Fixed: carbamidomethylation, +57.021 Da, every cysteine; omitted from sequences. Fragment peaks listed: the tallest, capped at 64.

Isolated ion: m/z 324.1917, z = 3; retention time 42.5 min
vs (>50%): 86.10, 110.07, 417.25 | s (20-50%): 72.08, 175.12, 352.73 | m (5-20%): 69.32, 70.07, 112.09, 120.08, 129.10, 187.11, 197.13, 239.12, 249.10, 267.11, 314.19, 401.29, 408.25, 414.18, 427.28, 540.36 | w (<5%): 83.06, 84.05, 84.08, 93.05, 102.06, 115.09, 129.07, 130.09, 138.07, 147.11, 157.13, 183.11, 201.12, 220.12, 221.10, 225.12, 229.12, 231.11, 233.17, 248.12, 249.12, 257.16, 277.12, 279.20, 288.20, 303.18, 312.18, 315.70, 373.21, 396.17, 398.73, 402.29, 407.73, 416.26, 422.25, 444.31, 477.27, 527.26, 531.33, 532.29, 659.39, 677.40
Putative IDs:
* HEFLLRR | near certain
Modified residues: none; Molecular formula: C44H71N15O10; Explained intensity: 65%; Cleavages seen: 5 of 6; Source protein: Neutral alpha-glucosidase AB (Ganab, Q8BHN3); Protein's organism: Mus musculus; Neutral mass: 969.553 Da; Stretches of unproven order: L5-R6
Labelled peaks: 84.05: immonium E-H2O; 86.10: immonium L/I; 102.06: immonium E; 110.07: immonium H; 112.09: immonium R-NH3; 120.08: immonium F; 175.12: y1; 239.12: a2; 249.10: b2-H2O; 249.12: internal EF-CO; 267.11: b2; 277.12: internal EF; 279.20: y4++; 314.19: y2-NH3; 352.73: y5++; 396.17: b3-H2O; 398.73: b6++; 408.25: y6-H2O++; 414.18: b3; 417.25: y6++; 427.28: y3-NH3; 444.31: y3; 527.26: b4; 540.36: y4-NH3

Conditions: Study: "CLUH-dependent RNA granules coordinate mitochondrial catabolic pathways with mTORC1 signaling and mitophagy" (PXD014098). The origin of the sample is Mus musculus. Sample details: material: primary hepatocytes; genotype: liver-specific Cluh knockout. The proteins had been digested by trypsin. Which instrument and fragmentation? Q Exactive and HCD.